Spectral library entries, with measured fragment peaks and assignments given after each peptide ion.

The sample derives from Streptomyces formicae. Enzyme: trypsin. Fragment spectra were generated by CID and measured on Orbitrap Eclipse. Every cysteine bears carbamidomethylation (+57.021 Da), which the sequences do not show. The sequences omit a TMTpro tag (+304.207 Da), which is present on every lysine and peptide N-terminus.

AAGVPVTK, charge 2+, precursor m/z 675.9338
323.225 <6>
376.251 <14> [b1]
447.284 <11> [b2]
451.324 <15> [y1]
504.298 <11> [b3]
552.389 <11> [y2]
572.810 <4>
575.315 <13>
578.807 <7>
603.386 <89> [b4]
603.995 <6>
604.408 <6>
617.413 <6>
619.275 <4>
622.913 <4>
630.811 <5>
631.159 <4>
631.476 <6>
631.902 <6>
632.388 <4>
634.843 <5>
635.292 <6>
639.868 <5>
640.556 <18>
640.944 <18>
641.327 <11>
643.953 <4>
644.930 <4>
649.502 <15>
649.966 <11>
653.937 <5>
654.457 <5>
654.864 <13>
655.627 <4>
657.779 <14>
658.395 <13>
659.109 <4>
661.218 <11>
663.924 <10>
664.451 <4>
666.874 <19>
667.357 <8>
704.487 <4>
748.515 <100> [y4]
749.412 <8>
764.474 <6>
765.487 <6>
799.499 <7> [b6]
847.622 <5>
848.566 <4>
851.867 <7>
852.362 <15>
900.556 <5> [b7]
904.576 <11> [y6]
933.445 <4>
975.602 <16> [y7]
1121.725 <7>
1189.631 <4>
1190.774 <20>
1191.681 <8>
1192.720 <8>
1193.726 <23>
1194.689 <17>
1196.732 <10>
Assignment confidence: 0.99